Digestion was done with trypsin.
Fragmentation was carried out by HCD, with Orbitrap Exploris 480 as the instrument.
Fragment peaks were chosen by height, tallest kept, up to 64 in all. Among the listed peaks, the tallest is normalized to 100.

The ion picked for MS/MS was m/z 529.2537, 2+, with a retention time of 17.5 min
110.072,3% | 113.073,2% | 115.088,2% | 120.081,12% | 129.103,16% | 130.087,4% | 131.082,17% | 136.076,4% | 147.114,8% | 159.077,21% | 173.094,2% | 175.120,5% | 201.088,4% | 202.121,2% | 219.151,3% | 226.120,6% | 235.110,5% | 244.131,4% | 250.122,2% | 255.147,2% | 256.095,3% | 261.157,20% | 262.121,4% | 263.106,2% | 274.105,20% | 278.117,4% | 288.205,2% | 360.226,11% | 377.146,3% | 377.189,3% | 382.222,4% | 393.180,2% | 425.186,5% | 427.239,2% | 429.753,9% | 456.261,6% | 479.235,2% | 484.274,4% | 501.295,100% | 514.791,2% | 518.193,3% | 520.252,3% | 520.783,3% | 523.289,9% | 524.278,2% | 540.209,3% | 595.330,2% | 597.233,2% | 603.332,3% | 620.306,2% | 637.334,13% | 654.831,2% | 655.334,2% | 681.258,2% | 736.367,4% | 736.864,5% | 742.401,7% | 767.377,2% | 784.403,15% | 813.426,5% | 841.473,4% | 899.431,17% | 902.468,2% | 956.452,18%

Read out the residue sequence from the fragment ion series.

The precursor m/z of 529.2537 at charge 2+ translates to a neutral mass of 1056.493 Da.

y-ion ladder, read starting at the C-terminus, from H2O plus a proton (19.018):
y1 147.114: +128.096 = K
y2 261.157: +114.043 = N
y3 360.226: +99.069 = V
y4 523.289: +163.063 = Y
y5 637.334: +114.045 = N
y6 784.403: +147.069 = F
y7 899.431: +115.028 = D
y8 956.452: +57.021 = G
Last y ion to whole peptide (MH+): 101.05 = T

With a proton (1.007) as the starting point, the b ladder from the N-terminus reads:
b2 159.077: +158.070 = a gap, perhaps A + S, or G + T
b3 274.105: +115.028 = D

The peptide comes out as TGDFNYVNK, calculated mass 1056.488 Da.

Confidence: confident
Ions assigned: 159.077 = b2, 261.157 = y2, 274.105 = b3, 956.452 = y8, 131.082 = a2, 899.431 = y7, 129.103 = y1-H2O, 784.403 = y6, 637.334 = y5, 120.081 = imm F, 360.226 = y3, 523.289 = y4, 147.114 = y1, 235.110 = internal DF-CO, 425.186 = internal FNY, 244.131 = y2-NH3, 136.076 = imm Y, 278.117 = internal NY, 262.121 = internal FN, 130.087 = y1-NH3, 540.209 = internal DFNY, 520.252 = precursor-H2O++, 518.193 = b5-NH3, 256.095 = b3-H2O, 377.146 = internal DFN, 620.306 = y5-NH3, 767.377 = y6-NH3, 250.122 = internal NY-CO, 263.106 = internal DF, 681.258 = b6-NH3